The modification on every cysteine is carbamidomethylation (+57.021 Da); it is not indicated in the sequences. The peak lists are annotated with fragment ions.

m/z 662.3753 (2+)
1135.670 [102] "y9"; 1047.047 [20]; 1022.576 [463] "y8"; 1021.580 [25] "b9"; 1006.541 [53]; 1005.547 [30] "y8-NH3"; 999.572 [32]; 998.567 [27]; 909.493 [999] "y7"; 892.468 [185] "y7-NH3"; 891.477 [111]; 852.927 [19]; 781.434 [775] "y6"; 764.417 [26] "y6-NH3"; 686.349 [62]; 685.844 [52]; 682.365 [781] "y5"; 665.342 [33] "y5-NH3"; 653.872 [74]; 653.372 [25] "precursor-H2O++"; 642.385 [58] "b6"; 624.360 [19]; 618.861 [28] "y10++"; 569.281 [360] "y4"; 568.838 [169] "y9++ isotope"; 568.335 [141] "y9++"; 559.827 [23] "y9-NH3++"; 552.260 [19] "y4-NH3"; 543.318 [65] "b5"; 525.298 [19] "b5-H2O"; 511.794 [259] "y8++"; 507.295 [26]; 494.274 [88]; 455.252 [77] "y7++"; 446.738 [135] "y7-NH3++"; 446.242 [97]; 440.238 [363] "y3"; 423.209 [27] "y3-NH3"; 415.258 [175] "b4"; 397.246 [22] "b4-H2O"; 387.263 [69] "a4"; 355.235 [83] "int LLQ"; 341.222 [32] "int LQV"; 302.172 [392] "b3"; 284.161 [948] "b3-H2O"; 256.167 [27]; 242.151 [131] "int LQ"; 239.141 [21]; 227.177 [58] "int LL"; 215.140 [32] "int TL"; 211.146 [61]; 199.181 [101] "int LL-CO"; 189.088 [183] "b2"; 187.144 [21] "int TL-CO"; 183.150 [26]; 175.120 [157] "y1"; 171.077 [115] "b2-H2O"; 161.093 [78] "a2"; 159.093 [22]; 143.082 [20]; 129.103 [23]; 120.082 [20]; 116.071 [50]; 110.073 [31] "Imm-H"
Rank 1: STLLQVLQ[Deamidated]HQR
Confidence in the match: 0.99
Other candidates: -
Mods: deamidation on Q8; Molecular formula: C57H98N18O18; Bond coverage: 10 of 10; Source protein: Tetratricopeptide repeat protein 4 (TTC4, O95801); Residues the ladder does not order: none

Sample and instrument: Sample origin: Homo sapiens. Peptides were produced with trypsin as the protease. Method used for fragmentation: HCD.